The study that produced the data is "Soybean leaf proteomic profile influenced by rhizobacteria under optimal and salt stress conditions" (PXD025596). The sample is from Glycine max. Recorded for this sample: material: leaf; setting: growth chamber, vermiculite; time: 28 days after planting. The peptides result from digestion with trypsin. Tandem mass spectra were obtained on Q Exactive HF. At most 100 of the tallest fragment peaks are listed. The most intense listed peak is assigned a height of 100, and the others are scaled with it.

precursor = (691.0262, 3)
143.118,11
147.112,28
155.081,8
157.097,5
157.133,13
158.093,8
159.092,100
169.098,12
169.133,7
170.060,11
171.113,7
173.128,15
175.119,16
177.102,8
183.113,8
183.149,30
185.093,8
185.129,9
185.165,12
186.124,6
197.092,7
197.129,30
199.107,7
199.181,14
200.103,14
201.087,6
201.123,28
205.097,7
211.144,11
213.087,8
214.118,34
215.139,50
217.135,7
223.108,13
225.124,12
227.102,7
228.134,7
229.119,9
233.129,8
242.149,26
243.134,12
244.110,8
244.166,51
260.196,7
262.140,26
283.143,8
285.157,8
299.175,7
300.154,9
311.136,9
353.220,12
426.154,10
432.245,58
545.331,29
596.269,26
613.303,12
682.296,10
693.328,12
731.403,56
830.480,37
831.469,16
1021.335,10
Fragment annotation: y1+ +K at 147.112, y2+ +D at 262.140, y4+ +GL at 432.245, y5+ +L at 545.331, y6+ +W at 731.403, y7+ +V at 830.480, b2+ +VN at 214.118, b3+ +A at 285.157, b7+ at 613.303, b2-NH3+ at 197.092, b7-NH3+ at 596.269, a2+ at 186.124, internal LG-CO at 143.118, internal AL-CO at 157.133, internal LG at 171.113, internal AL at 185.129, internal GAA at 200.103, internal AE at 201.087, internal LD-CO at 201.123, internal LD at 229.119, internal LQ at 242.149, internal GW at 244.110, W immonium at 159.092
Match: VNAEGAALQGSGWVWLGLDK
Conf.: 90%
Close rivals: n/a
Calculated mass: 2070.0534 Da; Precursor error: +1.6 ppm; Intensity explained: 53%; Bond coverage: 9 of 19; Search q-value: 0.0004; Stretches of unproven order: V1-N2, E4-A7, L8-W13, G17-L18